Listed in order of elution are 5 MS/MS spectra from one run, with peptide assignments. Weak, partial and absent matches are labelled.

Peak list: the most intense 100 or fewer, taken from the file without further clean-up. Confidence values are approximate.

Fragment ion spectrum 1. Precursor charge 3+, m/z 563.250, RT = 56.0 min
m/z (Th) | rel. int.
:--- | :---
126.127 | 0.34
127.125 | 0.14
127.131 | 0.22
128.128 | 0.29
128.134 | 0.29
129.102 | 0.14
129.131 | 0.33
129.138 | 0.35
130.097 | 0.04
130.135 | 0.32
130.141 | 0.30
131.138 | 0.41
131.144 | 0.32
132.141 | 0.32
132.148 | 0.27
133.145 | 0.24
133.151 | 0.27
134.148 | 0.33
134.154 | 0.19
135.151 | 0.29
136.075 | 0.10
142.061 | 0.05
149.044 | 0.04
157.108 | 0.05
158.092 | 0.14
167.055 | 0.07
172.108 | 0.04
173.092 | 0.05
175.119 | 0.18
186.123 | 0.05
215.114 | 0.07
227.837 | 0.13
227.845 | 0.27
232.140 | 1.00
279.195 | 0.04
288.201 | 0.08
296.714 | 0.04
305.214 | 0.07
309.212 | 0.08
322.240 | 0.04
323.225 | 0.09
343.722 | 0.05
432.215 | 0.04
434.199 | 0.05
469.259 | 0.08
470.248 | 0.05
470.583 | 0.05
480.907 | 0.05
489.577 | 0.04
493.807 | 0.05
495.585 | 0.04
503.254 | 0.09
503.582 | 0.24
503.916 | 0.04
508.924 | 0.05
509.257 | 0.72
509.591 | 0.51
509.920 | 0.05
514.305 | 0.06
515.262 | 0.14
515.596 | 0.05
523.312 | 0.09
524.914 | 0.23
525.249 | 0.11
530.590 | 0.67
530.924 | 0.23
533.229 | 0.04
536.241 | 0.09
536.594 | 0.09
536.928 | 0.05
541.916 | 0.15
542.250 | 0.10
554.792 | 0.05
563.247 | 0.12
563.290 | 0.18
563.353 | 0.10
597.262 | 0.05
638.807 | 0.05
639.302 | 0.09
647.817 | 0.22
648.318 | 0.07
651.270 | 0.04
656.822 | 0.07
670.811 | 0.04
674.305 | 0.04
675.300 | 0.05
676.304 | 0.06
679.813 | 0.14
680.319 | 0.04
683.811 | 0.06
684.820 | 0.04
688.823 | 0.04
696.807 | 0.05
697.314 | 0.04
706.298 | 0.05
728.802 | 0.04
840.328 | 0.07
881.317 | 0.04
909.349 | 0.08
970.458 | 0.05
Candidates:
1. (+304.21)-RRS(+79.97)M(+15.99)C(+57.02)YSDGR (0.99)
Protein: Cell division cycle-associated protein 2 (CDCA2, Q69YH5)
Order not fixed by the main ion series: R1-R2, S3-C5, S7-D8
Ion assignments:
  126.127 reporter ion
  127.125 reporter ion
  127.131 reporter ion
  128.128 reporter ion
  128.134 reporter ion
  129.131 reporter ion
  129.138 reporter ion
  130.135 reporter ion
  130.141 reporter ion
  131.138 reporter ion
  131.144 reporter ion
  132.141 reporter ion
  132.148 reporter ion
  133.145 reporter ion
  133.151 reporter ion
  134.148 reporter ion
  134.154 reporter ion
  135.151 reporter ion
  136.075 immonium Y
  157.108 y(1)-H2O
  158.092 y(1)-NH3
  175.119 y(1)
  215.114 y(2)-NH3
  232.140 y(2)
  305.214 whole tag
  309.212 b(2)²⁺
  343.722 b(3)-H3PO4²⁺
  434.199 y(4)
  530.590 parent-H3PO4³⁺
  530.924 parent-H3PO4³⁺ 13C
  541.916 parent-CH4SO³⁺
  542.250 parent-CH4SO³⁺ 13C
  563.247 parent³⁺
  597.262 y(5)
  679.813 b(8)-H3PO4²⁺
  680.319 b(8)-H3PO4²⁺ 13C
  728.802 b(8)²⁺
  840.328 y(7)-CH4SO

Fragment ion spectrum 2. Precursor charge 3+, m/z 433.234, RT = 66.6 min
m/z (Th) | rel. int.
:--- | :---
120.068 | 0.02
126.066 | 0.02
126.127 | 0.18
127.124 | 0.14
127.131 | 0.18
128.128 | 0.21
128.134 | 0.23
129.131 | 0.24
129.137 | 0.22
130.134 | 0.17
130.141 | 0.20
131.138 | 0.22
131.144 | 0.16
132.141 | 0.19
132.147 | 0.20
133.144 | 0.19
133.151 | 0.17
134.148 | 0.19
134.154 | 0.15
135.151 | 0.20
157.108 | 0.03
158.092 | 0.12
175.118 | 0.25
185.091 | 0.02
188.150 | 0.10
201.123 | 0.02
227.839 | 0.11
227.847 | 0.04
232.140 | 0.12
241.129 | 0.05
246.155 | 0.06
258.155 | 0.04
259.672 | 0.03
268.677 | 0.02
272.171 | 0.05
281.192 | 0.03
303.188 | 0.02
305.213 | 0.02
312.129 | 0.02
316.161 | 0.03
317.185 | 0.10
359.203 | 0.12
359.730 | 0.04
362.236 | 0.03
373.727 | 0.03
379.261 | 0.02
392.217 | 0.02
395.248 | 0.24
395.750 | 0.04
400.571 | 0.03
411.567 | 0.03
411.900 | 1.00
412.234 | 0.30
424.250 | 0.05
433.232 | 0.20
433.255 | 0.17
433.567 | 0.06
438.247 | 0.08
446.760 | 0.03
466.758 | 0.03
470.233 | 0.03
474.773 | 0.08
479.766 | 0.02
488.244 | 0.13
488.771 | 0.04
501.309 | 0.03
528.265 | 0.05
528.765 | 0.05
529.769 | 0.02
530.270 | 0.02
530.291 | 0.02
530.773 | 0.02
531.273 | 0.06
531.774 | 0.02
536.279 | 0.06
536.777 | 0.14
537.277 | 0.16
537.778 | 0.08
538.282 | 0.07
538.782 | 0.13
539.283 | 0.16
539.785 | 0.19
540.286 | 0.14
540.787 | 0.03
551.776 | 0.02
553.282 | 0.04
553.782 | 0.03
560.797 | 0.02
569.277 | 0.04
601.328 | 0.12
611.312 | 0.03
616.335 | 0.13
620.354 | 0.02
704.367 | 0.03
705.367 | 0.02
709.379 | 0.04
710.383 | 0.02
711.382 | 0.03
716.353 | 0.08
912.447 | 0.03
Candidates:
1. (+304.21)-GRDLETM(+15.99)R (0.99)
Protein: Importin subunit alpha-3 (KPNA4, O00629)
Order not fixed by the main ion series: none
Ion assignments:
  126.127 reporter ion
  127.124 reporter ion
  127.131 reporter ion
  128.128 reporter ion
  128.134 reporter ion
  129.131 reporter ion
  129.137 reporter ion
  130.134 reporter ion
  130.141 reporter ion
  131.138 reporter ion
  131.144 reporter ion
  132.141 reporter ion
  132.147 reporter ion
  133.144 reporter ion
  133.151 reporter ion
  134.148 reporter ion
  134.154 reporter ion
  135.151 reporter ion
  157.108 y(1)-H2O
  158.092 y(1)-NH3
  175.118 y(1)
  258.155 y(2)-CH4SO
  259.672 b(2)²⁺
  305.213 whole tag
  317.185 b(3)²⁺
  359.203 y(3)-CH4SO
  362.236 b(1)
  373.727 b(4)²⁺
  411.900 parent-CH4SO³⁺
  412.234 parent-CH4SO³⁺ 13C
  433.232 parent³⁺
  433.567 parent³⁺ 13C
  438.247 b(5)²⁺
  479.766 b(6)-H2O²⁺
  488.244 y(4)-CH4SO
  488.771 b(6)²⁺
  501.309 b(2)-NH3
  553.282 b(7)-H2O²⁺
  553.782 b(7)-H2O²⁺ 13C
  601.328 y(5)-CH4SO
  616.335 b(3)-NH3
  716.353 y(6)-CH4SO

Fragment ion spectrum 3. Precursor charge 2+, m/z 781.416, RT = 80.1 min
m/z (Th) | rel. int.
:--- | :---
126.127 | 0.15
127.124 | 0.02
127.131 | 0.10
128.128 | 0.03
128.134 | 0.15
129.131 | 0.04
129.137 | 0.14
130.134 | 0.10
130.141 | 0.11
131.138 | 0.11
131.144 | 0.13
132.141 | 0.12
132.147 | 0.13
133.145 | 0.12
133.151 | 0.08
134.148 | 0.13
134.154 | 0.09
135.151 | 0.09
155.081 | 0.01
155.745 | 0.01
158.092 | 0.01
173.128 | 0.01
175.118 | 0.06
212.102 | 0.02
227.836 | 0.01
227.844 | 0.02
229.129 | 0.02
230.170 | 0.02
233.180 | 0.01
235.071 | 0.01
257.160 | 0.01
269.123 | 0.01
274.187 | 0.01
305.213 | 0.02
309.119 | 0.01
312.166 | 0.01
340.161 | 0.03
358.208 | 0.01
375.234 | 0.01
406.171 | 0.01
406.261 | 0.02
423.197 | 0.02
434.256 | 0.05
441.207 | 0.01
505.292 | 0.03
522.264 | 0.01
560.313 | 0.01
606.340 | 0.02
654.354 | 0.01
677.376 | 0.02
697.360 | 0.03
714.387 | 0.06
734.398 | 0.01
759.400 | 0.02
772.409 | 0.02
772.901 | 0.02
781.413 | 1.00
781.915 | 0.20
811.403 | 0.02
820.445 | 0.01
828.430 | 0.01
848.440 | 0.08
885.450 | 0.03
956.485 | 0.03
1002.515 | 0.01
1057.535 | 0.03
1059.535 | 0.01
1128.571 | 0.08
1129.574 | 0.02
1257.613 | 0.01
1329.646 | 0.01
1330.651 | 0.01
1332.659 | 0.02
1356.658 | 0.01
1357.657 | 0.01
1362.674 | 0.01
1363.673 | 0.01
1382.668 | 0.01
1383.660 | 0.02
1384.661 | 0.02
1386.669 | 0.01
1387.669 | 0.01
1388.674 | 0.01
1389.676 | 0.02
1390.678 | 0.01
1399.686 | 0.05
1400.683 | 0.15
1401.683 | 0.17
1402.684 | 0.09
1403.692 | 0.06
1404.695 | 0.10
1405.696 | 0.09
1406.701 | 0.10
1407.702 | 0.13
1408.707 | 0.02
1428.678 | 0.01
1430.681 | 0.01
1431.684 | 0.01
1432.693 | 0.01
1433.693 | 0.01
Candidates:
1. (+304.21)-EATAGNPGGQTVR (0.99)
Protein: Multifunctional protein CAD (CAD, P27708)
Order not fixed by the main ion series: P7-G8
Ion assignments:
  126.127 reporter ion
  127.124 reporter ion
  127.131 reporter ion
  128.128 reporter ion
  128.134 reporter ion
  129.131 reporter ion
  129.137 reporter ion
  130.134 reporter ion
  130.141 reporter ion
  131.138 reporter ion
  131.144 reporter ion
  132.141 reporter ion
  132.147 reporter ion
  133.145 reporter ion
  133.151 reporter ion
  134.148 reporter ion
  134.154 reporter ion
  135.151 reporter ion
  158.092 y(1)-NH3
  175.118 y(1)
  212.102 PGG internal
  257.160 y(2)-NH3
  269.123 GNP internal
  274.187 y(2)
  305.213 whole tag
  340.161 AGNP internal
  358.208 y(3)-NH3
  375.234 y(3)
  406.261 a(1)
  434.256 b(1)
  441.207 PGGQT internal
  505.292 b(2)
  560.313 y(5)
  606.340 b(3)
  677.376 b(4)
  697.360 y(7)-NH3
  714.387 y(7)
  734.398 b(5)
  772.409 parent-H2O²⁺
  781.413 parent²⁺
  781.915 parent²⁺ 13C
  811.403 y(8)-NH3
  820.445 a(6)
  828.430 y(8)
  848.440 b(6)
  885.450 y(9)
  956.485 y(10)
  1002.515 b(8)
  1057.535 y(11)
  1059.535 b(9)
  1128.571 y(12)
  1129.574 y(12) 13C

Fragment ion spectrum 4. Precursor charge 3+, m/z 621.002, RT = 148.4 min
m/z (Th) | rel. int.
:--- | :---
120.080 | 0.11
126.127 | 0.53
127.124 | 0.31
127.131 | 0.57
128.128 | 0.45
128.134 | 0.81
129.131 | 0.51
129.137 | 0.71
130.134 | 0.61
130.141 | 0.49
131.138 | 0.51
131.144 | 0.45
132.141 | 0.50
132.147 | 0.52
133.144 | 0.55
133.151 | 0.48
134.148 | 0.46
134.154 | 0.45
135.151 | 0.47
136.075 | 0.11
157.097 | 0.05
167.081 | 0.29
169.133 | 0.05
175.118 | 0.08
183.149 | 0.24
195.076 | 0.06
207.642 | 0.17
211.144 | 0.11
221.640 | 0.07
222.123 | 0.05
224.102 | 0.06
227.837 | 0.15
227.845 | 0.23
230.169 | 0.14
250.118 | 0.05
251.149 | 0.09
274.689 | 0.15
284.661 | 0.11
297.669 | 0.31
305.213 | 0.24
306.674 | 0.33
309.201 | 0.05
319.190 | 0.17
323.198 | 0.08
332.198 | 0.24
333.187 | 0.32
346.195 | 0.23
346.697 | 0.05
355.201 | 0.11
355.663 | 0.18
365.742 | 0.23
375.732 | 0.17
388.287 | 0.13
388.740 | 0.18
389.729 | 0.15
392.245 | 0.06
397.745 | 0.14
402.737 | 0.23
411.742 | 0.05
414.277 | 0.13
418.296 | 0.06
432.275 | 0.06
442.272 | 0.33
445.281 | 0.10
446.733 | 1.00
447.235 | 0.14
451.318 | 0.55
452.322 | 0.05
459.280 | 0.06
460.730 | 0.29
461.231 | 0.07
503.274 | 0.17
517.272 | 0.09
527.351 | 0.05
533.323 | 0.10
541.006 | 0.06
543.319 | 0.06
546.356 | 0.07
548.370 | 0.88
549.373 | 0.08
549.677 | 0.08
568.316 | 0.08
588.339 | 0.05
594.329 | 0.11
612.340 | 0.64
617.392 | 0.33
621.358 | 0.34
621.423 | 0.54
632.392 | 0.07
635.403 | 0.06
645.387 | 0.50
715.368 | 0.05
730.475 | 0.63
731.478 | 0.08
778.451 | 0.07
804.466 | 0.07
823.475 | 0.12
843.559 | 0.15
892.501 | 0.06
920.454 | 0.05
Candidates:
1. (+304.21)-HTS(+79.97)PLIIS(+79.97)PK(+304.21) (0.98)
Protein: TOG array regulator of axonemal microtubules protein 1 (TOGARAM1, Q9Y4F4)
Order not fixed by the main ion series: P4-L5
Ion assignments:
  126.127 reporter ion
  127.124 reporter ion
  127.131 reporter ion
  128.128 reporter ion
  128.134 reporter ion
  129.131 reporter ion
  129.137 reporter ion
  130.134 reporter ion
  130.141 reporter ion
  131.138 reporter ion
  131.144 reporter ion
  132.141 reporter ion
  132.147 reporter ion
  133.144 reporter ion
  133.151 reporter ion
  134.148 reporter ion
  134.154 reporter ion
  135.151 reporter ion
  221.640 b(1)²⁺
  274.689 y(2)²⁺
  305.213 whole tag
  306.674 b(3)-H3PO4²⁺
  309.201 y(3)-H3PO4²⁺
  355.201 b(4)-H3PO4²⁺
  355.663 b(3)²⁺
  365.742 y(4)-H3PO4²⁺
  411.742 b(5)-H3PO4²⁺
  414.277 a(1)
  442.272 b(1)
  451.318 y(1)
  452.322 y(1) 13C
  460.730 b(5)²⁺
  461.231 b(5)²⁺ 13C
  517.272 b(6)²⁺
  527.351 y(7)-H3PO4²⁺
  543.319 b(2)
  548.370 y(2)
  549.373 y(2) 13C
  588.339 parent-H3PO4³⁺
  612.340 b(3)-H3PO4
  617.392 y(3)-H3PO4
  715.368 y(3)
  730.475 y(4)-H3PO4
  731.478 y(4)-H3PO4 13C
  843.559 y(5)-H3PO4
  920.454 b(5)

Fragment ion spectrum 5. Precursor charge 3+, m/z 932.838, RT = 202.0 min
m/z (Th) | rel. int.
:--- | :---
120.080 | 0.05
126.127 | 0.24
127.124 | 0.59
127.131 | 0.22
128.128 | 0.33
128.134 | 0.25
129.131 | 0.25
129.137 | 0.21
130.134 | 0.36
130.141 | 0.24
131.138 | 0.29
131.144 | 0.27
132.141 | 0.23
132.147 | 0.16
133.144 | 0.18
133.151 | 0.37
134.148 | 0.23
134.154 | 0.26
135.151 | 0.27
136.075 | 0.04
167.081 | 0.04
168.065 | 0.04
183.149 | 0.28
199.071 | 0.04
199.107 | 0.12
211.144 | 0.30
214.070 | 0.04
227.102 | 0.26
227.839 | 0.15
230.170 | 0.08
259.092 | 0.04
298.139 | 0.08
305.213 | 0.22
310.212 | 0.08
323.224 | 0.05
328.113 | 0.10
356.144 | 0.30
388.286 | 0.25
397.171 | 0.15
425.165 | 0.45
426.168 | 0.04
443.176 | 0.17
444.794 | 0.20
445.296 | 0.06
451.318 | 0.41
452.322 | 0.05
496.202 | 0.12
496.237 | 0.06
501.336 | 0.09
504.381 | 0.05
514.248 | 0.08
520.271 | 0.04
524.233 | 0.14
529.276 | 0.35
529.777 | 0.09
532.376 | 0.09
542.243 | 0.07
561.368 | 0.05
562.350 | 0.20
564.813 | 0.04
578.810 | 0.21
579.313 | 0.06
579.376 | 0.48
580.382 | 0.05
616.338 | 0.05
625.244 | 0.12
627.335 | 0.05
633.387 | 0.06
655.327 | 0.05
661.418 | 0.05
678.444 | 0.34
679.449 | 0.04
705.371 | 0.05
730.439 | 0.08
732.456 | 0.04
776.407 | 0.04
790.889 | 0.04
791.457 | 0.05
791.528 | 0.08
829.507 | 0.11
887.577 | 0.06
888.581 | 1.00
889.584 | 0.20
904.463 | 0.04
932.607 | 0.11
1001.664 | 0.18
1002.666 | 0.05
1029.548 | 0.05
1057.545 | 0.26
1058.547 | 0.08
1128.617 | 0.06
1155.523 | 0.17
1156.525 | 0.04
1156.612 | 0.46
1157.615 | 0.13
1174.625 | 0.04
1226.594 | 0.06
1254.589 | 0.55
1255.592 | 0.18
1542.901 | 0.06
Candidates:
1. (+304.21)-STSSAM(+15.99)SGSHQDLSVIPQIVK(+304.21) (0.35)
2. (+304.21)-STSSAM(+15.99)SGSHQDLSVIQPIVK(+304.21) (0.35)
Ion assignments for the first candidate:
  126.127 reporter ion
  127.124 reporter ion
  127.131 reporter ion
  128.128 reporter ion
  128.134 reporter ion
  129.131 reporter ion
  129.137 reporter ion
  130.134 reporter ion
  130.141 reporter ion
  131.138 reporter ion
  131.144 reporter ion
  132.141 reporter ion
  132.147 reporter ion
  133.144 reporter ion
  133.151 reporter ion
  134.148 reporter ion
  134.154 reporter ion
  135.151 reporter ion
  305.213 whole tag
  444.794 y(5)²⁺
  445.296 y(5)²⁺ 13C
  451.318 y(1)
  452.322 y(1) 13C
  501.336 y(6)²⁺
  532.376 y(2)-H2O
  791.528 y(4)
  888.581 y(5)
  889.584 y(5) 13C
  1001.664 y(6)
  1002.666 y(6) 13C

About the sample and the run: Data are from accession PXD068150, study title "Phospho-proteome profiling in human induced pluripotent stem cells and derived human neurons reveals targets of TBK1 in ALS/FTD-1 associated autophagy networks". The sample originates from Homo sapiens. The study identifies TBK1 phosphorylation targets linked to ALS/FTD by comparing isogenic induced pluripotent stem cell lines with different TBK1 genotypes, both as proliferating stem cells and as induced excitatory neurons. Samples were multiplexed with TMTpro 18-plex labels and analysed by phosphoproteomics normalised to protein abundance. Conditions of this sample: method: TMTpro 18-plex, Orbitrap HCD MS2. Protein cleavage by trypsin. The method of fragmentation was HCD.